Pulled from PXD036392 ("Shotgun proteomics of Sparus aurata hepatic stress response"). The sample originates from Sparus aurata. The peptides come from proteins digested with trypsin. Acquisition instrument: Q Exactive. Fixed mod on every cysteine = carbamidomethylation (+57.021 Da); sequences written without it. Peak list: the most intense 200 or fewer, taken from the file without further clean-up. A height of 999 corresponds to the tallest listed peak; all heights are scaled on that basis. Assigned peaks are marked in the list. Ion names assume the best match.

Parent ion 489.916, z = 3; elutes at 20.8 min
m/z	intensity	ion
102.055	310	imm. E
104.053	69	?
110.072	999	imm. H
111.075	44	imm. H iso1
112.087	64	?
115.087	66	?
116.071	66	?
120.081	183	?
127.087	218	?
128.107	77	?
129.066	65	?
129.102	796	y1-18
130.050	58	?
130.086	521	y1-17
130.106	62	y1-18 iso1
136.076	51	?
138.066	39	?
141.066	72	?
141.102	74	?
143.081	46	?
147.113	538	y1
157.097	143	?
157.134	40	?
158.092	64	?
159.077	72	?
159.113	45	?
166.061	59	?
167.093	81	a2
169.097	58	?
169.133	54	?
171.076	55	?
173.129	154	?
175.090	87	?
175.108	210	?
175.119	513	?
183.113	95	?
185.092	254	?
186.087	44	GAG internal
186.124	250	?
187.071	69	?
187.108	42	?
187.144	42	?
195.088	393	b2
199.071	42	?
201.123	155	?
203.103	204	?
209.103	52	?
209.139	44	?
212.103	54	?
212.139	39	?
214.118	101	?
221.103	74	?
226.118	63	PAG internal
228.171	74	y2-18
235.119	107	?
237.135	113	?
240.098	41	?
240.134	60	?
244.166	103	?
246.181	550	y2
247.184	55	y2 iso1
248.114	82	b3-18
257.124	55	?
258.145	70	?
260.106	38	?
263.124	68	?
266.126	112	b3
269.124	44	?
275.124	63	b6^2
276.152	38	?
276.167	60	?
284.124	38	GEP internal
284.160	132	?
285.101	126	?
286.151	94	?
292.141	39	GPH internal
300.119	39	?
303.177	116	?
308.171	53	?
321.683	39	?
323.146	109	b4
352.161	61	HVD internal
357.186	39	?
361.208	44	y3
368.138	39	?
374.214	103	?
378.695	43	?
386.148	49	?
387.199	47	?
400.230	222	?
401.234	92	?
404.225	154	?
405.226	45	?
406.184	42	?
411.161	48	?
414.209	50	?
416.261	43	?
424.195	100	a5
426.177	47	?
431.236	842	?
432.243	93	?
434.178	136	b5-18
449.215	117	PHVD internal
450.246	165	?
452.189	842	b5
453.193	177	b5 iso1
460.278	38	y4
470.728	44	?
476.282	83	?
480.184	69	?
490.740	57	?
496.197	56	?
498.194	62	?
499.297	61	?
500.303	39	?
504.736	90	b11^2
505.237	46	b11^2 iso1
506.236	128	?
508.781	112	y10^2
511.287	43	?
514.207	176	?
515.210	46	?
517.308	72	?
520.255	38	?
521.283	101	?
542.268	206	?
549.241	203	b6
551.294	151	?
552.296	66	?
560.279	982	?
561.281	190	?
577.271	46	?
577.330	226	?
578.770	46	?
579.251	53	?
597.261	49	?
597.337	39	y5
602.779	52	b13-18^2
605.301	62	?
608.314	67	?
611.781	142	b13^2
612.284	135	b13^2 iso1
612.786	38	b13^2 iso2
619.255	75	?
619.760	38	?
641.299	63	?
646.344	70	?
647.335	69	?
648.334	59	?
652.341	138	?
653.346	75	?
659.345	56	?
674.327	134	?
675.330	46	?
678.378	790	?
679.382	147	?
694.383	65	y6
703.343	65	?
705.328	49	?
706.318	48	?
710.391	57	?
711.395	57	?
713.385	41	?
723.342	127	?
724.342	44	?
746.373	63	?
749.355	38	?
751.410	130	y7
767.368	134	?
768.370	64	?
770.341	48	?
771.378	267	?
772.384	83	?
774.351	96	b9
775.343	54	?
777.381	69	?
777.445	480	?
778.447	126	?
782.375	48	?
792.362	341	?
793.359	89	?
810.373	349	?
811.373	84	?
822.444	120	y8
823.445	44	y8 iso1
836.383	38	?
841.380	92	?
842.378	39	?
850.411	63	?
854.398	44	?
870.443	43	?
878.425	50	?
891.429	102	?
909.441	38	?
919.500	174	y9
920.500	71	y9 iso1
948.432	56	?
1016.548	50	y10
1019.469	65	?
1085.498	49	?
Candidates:
  HGAGEPPAGPHVDVK (confidence 0.99)
PTMs: none; Formula: C64H98N20O20; Theoretical neutral mass: 1466.7266 Da; Matched intensity: 33%; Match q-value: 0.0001; Species: Sparus aurata
Likely co-fragmented peptide: NVVHASDSVEGAQR/3 at m/z 490.24, with y1 175.119, b2 214.118, y2 303.177, y3 374.214, y4 431.236, b4 450.246, b5 521.283, y5 560.279, b6 608.314, y6 659.345, b7 723.342, b8 810.373, b9 909.441, y9 948.432, y10 1019.469